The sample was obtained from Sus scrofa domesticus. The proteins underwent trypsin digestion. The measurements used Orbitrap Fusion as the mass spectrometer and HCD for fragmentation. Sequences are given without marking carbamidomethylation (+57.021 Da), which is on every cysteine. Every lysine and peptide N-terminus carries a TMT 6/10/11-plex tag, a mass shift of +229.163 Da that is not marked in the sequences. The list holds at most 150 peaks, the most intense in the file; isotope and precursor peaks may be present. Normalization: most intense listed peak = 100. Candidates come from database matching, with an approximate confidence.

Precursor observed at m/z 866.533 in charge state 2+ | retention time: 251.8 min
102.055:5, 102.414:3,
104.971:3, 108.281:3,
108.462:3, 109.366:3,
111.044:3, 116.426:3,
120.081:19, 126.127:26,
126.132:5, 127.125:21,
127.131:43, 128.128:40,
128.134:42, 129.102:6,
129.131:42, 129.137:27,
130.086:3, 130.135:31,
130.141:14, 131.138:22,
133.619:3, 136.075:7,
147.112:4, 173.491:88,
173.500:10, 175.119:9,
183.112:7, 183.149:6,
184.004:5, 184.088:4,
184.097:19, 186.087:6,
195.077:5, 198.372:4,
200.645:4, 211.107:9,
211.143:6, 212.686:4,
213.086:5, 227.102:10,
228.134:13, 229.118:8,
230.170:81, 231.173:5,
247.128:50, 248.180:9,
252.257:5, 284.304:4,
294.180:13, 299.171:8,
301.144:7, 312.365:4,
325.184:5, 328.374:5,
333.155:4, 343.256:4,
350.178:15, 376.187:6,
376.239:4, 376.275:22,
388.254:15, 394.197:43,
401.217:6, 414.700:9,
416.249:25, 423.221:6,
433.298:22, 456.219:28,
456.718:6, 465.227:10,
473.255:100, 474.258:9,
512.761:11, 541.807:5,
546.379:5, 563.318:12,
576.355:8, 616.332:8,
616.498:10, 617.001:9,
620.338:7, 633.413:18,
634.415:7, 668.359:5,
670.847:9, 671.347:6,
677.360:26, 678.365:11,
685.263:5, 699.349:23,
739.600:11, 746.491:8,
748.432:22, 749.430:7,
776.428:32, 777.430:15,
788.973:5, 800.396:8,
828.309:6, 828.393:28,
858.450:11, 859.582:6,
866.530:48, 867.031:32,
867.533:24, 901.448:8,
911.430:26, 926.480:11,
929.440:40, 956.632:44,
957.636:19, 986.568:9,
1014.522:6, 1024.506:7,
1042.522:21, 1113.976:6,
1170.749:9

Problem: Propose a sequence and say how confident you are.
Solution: WFGGVPLISLGK
Posterior probability: 99%

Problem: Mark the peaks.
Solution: 376.275 is y1; 433.298 is y2; 546.379 is y3; 633.413 is y4; 746.491 is y5; 859.582 is y6; 956.632 is y7; 416.249 is b1; 563.318 is b2; 620.338 is b3; 677.360 is b4; 776.428 is b5; 986.568 is b7; 388.254 is a1; 748.432 is a5; 866.530 is precursor^2; 120.081 is F immonium; 230.170 is whole tag; 126.127 is reporter ion; 126.132 is reporter ion; 127.125 is reporter ion; 127.131 is reporter ion; 128.128 is reporter ion; 128.134 is reporter ion; 129.131 is reporter ion; 129.137 is reporter ion; 130.135 is reporter ion; 130.141 is reporter ion; 131.138 is reporter ion; 231.173 is whole tag isotope; 634.415 is y4 isotope; 678.365 is b4 isotope; 749.430 is a5 isotope; 777.430 is b5 isotope; 867.031 is precursor^2 isotope; 867.533 is precursor^2 2nd isotope; 957.636 is y7 isotope